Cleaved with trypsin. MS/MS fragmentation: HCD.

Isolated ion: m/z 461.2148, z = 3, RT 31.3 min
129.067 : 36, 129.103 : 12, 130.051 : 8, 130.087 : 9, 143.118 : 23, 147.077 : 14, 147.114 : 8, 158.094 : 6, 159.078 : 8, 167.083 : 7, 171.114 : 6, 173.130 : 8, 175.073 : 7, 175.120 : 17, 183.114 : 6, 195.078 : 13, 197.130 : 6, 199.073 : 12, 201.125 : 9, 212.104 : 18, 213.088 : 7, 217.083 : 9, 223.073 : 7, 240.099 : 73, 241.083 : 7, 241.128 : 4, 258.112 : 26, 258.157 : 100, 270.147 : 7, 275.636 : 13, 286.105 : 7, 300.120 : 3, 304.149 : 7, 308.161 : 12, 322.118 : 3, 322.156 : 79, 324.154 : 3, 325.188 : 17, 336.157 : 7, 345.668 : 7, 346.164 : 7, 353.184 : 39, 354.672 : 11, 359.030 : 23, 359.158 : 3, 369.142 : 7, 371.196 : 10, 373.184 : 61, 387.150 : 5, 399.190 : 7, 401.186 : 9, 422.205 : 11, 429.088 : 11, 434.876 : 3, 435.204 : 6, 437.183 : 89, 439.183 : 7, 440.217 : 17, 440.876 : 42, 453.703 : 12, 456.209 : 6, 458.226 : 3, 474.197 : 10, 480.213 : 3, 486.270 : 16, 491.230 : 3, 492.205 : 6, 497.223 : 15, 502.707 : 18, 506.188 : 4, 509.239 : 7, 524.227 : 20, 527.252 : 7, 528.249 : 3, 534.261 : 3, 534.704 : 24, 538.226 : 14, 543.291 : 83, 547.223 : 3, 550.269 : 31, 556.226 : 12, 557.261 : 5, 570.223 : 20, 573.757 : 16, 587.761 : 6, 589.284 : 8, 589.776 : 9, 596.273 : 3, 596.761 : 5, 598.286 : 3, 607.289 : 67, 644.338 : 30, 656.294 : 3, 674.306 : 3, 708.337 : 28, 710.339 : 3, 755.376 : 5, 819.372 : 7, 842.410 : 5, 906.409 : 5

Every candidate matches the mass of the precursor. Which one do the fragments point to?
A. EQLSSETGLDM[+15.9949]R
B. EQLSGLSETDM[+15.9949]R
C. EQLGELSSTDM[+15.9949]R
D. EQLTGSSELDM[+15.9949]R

Option A. Matches (b and y ions) = 13 for A, 7 for B, 7 for C and 7 for D.

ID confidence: confident, 99%
Fragment annotation: y1-NH3 = 158.094, y1 = 175.120, b2-H2O = 240.099, b2-NH3 = 241.083, b2 = 258.112, y2-CH4SO = 258.157, y4++ = 275.636, y5++ = 304.149, y2 = 322.156, y6-H2O++ = 345.668, b3-H2O = 353.184, y6++ = 354.672, b3 = 371.196, y3-CH4SO = 373.184, y3 = 437.183, b4-H2O = 440.217, y8-H2O++ = 453.703, b4 = 458.226, y4-CH4SO = 486.270, y9-H2O++ = 497.223, b5-H2O = 527.252, y5-CH4SO = 543.291, y4 = 550.269, y5-H2O = 589.284, y5 = 607.289, y6-CH4SO = 644.338, b6-H2O = 656.294, b6 = 674.306, y6 = 708.337, y7-H2O = 819.372, y8-H2O = 906.409